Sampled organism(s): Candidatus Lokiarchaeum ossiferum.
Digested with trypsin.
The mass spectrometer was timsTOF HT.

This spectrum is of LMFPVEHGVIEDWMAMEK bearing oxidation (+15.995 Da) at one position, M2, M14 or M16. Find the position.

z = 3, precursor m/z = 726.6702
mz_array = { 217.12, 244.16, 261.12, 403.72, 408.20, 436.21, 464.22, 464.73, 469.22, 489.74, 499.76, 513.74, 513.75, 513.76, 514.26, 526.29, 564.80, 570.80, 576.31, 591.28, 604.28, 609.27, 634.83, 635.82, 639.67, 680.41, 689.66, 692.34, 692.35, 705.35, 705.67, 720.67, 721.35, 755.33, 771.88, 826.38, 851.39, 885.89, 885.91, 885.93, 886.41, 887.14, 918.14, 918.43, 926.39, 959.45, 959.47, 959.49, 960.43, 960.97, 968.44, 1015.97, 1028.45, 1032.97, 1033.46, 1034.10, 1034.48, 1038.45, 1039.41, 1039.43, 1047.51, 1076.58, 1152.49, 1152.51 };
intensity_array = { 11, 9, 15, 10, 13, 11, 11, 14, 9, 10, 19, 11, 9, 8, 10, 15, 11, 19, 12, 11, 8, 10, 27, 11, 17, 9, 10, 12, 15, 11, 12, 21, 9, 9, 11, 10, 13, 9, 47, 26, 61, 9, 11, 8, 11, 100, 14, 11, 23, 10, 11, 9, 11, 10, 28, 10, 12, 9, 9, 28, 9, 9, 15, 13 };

The site is M2, and the peptide is written LM[+15.9949]FPVEHGVIEDWMAMEK. Supporting ion data: y15²⁺ at 885.91, y16²⁺ at 959.45 and y8 at 1039.43. Fit: M2, not M14. Fits M2, not M16: y15²⁺ at 885.91, b15²⁺ at 886.41 and y16²⁺ at 959.45.

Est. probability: 0.99
Assigned peaks:
- b2, 261.12
- b3, 408.20
- b8²⁺, 464.22
- b9²⁺, 513.76
- b9²⁺ 13C, 514.26
- y5, 609.27
- b11²⁺, 634.83
- b12²⁺, 692.34
- precursor-H2O³⁺, 720.67
- y15²⁺, 885.91
- b15²⁺, 886.41
- y16²⁺, 959.45
- y17²⁺, 1032.97
- y8, 1039.43
- y9, 1152.51